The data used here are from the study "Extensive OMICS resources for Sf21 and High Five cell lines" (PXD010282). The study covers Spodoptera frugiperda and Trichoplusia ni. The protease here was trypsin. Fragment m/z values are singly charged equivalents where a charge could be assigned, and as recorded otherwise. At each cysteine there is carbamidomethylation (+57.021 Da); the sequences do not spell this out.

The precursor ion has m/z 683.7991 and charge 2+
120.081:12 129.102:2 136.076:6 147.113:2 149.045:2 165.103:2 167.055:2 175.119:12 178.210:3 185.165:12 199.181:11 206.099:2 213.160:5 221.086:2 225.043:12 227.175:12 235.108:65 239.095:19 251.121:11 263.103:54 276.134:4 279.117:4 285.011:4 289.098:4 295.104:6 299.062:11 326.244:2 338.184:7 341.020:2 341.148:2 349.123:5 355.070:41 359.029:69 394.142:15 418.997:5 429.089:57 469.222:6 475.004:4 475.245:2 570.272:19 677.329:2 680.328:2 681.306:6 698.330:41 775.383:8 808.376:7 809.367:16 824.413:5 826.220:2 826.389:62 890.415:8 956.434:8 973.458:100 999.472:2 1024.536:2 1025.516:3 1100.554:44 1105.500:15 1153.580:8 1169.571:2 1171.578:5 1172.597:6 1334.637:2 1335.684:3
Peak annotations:
175.119  y1 +R
338.184  y2 +Y
469.222  y3 +M
570.272  y4 +T
698.330  y5 +Q
826.389  y6 +Q
973.458  y7 +F
263.103  b2 +DF
394.142  b3 +M
681.306  y5-NH3
808.376  y6-H2O
809.367  y6-NH3
956.434  y7-NH3
235.108  a2
251.121  FM-CO internal
276.134  FQ internal
279.117  FM internal
120.081  Imm-F
136.076  Imm-Y
Best candidate: DFMFQQTMYR
ID confidence: confident
Elemental formula: C61H87N15O17S2 | Mass error: -0.7 ppm | Intensity explained: 52% | Bond coverage: 8 of 9 | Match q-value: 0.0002 | Stretches of unproven order: D1-F2